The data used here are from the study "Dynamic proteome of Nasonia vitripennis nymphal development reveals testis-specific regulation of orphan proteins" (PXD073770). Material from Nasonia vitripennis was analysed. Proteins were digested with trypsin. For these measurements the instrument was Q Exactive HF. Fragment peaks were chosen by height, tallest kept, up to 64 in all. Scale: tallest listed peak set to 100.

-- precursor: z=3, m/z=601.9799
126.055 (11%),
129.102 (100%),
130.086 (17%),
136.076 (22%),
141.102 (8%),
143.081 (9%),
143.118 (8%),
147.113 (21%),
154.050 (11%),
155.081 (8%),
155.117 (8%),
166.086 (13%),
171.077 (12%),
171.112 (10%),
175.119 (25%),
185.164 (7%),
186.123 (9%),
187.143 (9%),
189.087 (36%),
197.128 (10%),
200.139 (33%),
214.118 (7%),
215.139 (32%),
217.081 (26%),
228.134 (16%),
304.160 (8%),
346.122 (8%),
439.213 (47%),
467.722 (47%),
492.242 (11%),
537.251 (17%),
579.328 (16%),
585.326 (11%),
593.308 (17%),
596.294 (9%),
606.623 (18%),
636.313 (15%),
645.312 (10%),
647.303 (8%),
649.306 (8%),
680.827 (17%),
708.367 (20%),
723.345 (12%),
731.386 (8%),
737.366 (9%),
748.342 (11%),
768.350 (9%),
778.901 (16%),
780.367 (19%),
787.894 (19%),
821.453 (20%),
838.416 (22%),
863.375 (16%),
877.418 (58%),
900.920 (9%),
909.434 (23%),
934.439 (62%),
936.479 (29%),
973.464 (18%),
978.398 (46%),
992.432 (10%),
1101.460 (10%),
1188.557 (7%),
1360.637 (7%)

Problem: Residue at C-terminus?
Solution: It is arginine (R).

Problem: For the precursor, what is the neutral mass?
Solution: The calculation (m/z − 1.00728) × 3 returns 1802.918 Da.

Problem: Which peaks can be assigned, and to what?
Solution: 136.076 is imm Y, 175.119 is y(1), 492.242 is b(9)++, 579.328 is y(4), 596.294 is p-NH3+++, 636.313 is y(10)-H2O++, 645.312 is y(10)++, 680.827 is y(11)++, 708.367 is y(5), 731.386 is b(7), 737.366 is y(12)++, 787.894 is y(13)++, 821.453 is y(6), 838.416 is y(14)++, 936.479 is y(7), 1188.557 is y(9), 1360.637 is y(11)

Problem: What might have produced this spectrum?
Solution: KTTIATDHDLEYIQR (confidence 0.99)

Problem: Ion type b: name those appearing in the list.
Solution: b7 and b9.

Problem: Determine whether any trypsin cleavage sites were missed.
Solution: The sequence shows 1: after K1.

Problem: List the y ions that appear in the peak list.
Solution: y1, y4, y5, y6, y7, y9, y10, y11, y12, y13 and y14.